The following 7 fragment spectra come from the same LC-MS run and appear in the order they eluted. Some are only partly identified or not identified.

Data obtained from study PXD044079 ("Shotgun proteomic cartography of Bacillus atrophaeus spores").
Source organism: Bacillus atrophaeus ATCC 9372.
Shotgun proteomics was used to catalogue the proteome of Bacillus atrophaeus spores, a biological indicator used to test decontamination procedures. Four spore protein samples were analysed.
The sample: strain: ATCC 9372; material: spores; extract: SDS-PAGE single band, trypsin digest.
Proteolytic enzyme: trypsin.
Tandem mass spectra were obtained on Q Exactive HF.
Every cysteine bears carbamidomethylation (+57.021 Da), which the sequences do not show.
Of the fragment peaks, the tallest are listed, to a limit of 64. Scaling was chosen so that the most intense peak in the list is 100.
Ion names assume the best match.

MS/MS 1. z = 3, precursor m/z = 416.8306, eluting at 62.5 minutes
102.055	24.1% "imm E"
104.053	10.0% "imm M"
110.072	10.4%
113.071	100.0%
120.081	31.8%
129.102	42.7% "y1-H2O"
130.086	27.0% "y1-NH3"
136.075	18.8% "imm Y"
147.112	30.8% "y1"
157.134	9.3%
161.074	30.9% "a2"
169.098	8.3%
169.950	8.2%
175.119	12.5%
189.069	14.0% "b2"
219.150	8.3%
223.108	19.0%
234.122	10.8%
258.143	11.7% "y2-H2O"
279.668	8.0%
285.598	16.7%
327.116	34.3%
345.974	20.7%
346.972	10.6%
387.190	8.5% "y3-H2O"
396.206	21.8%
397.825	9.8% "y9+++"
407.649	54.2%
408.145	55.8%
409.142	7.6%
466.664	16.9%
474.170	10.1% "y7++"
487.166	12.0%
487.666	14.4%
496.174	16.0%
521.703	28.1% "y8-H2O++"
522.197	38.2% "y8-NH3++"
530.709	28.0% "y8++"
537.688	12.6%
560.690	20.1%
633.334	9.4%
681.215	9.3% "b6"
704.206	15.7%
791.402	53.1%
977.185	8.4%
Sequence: GMLDPEYEEK and a calcium ion in place of two protons (+37.947 Da), position not fixed by the fragments (prob. 0.40) / none of these (prob. 0.60)

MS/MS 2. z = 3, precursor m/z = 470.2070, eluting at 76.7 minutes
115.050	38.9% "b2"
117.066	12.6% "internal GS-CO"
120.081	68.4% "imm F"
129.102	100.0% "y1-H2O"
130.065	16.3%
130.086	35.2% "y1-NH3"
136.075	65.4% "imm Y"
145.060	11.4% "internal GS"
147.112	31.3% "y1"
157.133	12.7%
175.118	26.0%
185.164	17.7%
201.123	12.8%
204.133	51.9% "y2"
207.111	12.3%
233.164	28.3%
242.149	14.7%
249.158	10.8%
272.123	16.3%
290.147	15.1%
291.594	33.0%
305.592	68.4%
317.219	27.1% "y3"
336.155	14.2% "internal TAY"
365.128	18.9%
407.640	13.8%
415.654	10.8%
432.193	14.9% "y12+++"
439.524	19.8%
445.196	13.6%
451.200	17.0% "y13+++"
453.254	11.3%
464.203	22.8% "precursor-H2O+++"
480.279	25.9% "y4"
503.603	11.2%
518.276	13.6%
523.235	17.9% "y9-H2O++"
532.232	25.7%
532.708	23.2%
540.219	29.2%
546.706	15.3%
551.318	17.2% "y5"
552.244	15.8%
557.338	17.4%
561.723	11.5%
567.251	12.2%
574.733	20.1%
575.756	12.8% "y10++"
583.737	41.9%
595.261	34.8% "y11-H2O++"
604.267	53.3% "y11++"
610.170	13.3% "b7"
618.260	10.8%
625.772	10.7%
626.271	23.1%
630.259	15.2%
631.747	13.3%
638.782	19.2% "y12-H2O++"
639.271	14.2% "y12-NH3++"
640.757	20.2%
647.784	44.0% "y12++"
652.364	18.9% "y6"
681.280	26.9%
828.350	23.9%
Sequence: GGSGSPEFTAYIGK with a calcium ion in place of two protons (+37.947 Da); the site is not settled (prob. 0.90)
Protein: Oligoendopeptidase F (BATR1942_14395, A0ABN3ZHZ2)

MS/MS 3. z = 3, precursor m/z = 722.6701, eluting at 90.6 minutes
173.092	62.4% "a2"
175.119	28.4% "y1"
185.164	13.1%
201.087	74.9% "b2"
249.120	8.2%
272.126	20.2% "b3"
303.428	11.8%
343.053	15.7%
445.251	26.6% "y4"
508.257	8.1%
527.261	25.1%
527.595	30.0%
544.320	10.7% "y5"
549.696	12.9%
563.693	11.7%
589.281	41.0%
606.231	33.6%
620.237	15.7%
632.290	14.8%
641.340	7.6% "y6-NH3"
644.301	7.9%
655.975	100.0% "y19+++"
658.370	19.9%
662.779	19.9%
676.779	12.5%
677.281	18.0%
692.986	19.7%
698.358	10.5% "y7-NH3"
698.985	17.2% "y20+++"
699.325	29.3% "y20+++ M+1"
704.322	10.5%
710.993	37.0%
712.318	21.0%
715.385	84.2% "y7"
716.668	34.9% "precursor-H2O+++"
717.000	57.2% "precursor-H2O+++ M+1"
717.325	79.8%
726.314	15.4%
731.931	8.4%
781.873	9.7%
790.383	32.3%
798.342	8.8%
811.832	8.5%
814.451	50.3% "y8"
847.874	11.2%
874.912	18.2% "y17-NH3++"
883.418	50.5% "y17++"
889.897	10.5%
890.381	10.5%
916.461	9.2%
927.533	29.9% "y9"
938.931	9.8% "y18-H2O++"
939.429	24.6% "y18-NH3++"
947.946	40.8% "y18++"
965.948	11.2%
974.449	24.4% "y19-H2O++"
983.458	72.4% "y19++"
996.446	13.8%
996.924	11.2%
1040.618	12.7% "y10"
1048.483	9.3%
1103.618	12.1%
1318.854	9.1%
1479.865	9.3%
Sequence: AEAEGEGQQGMLLVGNVGVNR and a calcium ion in place of two protons (+37.947 Da), position not fixed by the fragments (prob. 0.90)
Protein: Cell wall hydrolase (BATR1942_19960, A0ABM5M444)

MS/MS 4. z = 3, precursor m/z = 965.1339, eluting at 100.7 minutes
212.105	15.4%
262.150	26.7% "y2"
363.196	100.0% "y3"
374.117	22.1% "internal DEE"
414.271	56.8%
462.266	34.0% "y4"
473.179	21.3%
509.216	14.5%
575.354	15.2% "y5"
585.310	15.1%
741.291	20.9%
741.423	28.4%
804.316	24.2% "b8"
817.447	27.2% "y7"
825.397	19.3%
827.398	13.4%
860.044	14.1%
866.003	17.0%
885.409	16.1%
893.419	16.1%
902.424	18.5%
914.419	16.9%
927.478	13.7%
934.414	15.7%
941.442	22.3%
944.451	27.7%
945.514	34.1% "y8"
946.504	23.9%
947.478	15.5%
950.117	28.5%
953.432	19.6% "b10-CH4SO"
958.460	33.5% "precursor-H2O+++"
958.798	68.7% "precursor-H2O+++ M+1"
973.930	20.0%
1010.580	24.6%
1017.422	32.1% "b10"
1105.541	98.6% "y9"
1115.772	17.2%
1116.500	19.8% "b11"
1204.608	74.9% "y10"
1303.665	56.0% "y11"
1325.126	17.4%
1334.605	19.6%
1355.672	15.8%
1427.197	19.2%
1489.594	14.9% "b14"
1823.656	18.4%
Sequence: VDM(+15.99)ENAGANVVDEEVVVCQNQLVTSR via the M+2 peak (prob. 0.90)
Protein: YfkM (BATR1942_01500, A0ABM5LTU7)

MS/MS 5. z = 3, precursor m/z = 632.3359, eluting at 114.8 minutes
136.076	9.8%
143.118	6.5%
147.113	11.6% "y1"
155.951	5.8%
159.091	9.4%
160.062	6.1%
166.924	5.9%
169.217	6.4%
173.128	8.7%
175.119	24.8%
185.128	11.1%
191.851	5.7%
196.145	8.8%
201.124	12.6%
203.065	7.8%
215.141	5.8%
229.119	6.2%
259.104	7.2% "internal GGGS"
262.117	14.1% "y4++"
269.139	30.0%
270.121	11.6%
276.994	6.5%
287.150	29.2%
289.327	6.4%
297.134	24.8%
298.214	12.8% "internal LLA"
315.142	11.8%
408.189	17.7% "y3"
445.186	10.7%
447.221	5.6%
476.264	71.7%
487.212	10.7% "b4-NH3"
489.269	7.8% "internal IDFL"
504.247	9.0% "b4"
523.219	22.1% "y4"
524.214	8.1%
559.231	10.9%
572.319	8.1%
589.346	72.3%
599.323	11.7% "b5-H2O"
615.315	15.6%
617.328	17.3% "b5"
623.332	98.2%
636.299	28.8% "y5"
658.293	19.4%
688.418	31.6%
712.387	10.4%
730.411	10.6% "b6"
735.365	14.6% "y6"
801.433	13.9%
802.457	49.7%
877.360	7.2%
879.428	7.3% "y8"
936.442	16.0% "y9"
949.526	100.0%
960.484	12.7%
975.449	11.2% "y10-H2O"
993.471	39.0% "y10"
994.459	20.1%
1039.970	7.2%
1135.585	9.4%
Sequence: QIDFLLAVGGGSVIDCTK via the M+2 peak (prob. 0.99)
Protein: YugK (BATR1942_13525, A0ABM5M0D3)

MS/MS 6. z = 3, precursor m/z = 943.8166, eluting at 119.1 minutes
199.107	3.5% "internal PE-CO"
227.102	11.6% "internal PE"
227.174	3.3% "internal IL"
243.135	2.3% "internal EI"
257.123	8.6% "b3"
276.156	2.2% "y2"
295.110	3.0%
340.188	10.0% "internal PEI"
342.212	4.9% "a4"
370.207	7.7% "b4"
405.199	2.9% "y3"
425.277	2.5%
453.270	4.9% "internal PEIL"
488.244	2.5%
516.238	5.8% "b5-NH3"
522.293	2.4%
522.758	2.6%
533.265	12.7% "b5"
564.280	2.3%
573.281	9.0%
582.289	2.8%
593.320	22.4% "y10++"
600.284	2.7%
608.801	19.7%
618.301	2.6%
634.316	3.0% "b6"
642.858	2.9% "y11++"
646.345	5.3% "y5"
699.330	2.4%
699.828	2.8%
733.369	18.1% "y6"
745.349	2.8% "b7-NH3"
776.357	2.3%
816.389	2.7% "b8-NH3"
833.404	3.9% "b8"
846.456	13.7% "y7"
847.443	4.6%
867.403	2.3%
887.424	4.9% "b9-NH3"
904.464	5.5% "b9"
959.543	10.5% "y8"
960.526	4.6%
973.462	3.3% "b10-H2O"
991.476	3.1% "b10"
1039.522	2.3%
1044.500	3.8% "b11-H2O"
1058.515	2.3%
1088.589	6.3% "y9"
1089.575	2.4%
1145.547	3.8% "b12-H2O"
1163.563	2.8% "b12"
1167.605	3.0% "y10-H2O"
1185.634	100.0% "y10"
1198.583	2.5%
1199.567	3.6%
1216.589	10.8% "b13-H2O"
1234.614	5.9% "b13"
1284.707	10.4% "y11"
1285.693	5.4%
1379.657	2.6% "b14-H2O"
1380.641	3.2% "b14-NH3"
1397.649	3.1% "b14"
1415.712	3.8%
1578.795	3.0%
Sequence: AANLYTQAASATAYM(+15.99)VPEILSIQEEK via the M+1 peak (prob. 0.90)
Protein: Oligopeptidase F (BATR1942_03410, A0ABM5LV82)

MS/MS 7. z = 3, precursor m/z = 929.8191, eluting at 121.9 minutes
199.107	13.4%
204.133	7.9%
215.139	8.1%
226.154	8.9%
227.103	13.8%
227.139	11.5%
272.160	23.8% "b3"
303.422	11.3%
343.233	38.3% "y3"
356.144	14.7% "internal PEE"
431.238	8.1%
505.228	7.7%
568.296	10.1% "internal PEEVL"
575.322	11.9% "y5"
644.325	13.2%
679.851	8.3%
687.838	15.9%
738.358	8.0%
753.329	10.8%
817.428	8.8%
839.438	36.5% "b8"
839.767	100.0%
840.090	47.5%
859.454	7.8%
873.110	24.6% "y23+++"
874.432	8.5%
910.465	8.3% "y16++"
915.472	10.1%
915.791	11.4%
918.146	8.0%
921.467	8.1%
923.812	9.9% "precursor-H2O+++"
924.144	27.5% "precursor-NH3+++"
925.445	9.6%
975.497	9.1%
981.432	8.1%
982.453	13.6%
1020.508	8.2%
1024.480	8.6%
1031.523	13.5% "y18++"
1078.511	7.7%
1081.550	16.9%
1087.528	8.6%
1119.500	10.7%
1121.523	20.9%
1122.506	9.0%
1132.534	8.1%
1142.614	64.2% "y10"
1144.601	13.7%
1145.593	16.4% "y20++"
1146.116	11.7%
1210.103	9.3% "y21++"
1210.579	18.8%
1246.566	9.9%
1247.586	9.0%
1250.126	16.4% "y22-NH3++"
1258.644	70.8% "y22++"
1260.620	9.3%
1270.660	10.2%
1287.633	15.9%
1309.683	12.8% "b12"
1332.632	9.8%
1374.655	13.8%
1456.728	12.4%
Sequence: GLTPEEVLEEVLGEKPDILETMPVK and a sodium ion in place of a proton (+21.982 Da), position not fixed by the fragments (prob. 0.40) / none of these (prob. 0.60)